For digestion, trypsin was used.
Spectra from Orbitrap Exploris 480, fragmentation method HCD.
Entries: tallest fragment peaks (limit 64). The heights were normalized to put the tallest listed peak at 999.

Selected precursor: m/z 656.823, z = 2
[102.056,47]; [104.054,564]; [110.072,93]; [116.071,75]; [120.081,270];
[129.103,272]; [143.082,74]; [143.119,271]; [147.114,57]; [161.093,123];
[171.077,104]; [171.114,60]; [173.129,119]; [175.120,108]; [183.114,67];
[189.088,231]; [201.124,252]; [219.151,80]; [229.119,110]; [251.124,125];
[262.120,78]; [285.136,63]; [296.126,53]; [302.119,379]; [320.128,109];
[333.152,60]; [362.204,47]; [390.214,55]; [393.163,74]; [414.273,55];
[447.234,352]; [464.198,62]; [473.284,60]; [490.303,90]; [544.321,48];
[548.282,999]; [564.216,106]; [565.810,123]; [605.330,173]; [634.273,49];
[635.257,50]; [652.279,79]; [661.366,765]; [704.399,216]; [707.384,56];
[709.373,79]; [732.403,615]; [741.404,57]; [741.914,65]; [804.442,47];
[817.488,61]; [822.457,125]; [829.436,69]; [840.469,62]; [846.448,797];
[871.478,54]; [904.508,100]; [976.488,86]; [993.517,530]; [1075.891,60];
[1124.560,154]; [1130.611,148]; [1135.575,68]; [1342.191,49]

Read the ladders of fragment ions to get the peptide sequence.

The precursor has m/z 656.823 and charge 2+, which gives a neutral mass of 1311.631 Da.

For the y series, read from the C-terminus and start from water plus a proton (19.018):
y1 175.120: +156.102 = R
y? 390.214: +215.094 = perhaps N + T, or Q + S (order unknown)
y? 447.234: +57.020 = G
y? 548.282: +101.048 = T
y? 661.366: +113.084 = L/I
y? 732.403: +71.037 = A
y? 846.448: +114.045 = N
y? 993.517: +147.069 = F
y? 1124.560: +131.043 = M
From the last y ion up to MH+: 188.08 = perhaps G + M, or S + T (order unknown)

Beginning at a proton (1.007), read the b ions from the N-terminus:
b2 189.088: +188.081 = perhaps G + M, or S + T (order unknown)
b3 320.128: +131.040 = M
b? 652.279: +332.151 = an open gap

Sequence with mass gaps: [188.081 Da]MFNALTG[215.094 Da]R. I and L are not distinguished.

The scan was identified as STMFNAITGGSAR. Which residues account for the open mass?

188.081 Da is ST, whose residues add up to 188.080.
215.094 Da is GSA, whose residues add up to 215.091.
The peptide's calculated mass is 1311.624 Da.

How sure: very strong
Ions assigned:
- 175.120: y1 +R
- 390.214: y4 +GSA
- 447.234: y5 +G
- 548.282: y6 +T
- 661.366: y7 +I
- 732.403: y8 +A
- 846.448: y9 +N
- 993.517: y10 +F
- 1124.560: y11 +M
- 189.088: b2 +ST
- 320.128: b3 +M
- 652.279: b6 +FNA
- 976.488: y10-NH3
- 171.077: b2-H2O
- 302.119: b3-H2O
- 564.216: b5-NH3
- 634.273: b6-H2O
- 635.257: b6-NH3
- 161.093: a2
- 262.120: int FN
- 393.163: int MFN
- 464.198: int MFNA
- 104.054: Imm-M
- 120.081: Imm-F
Probable co-eluting peptide: EVIFHTLPESLVDKNTK, 3+, precursor 657.36. Ions: y1 147.114, b2 229.119, y3 362.204, y4 490.303, y5 605.330, y6 704.399, y7 817.488, b7 840.469, y10 1130.611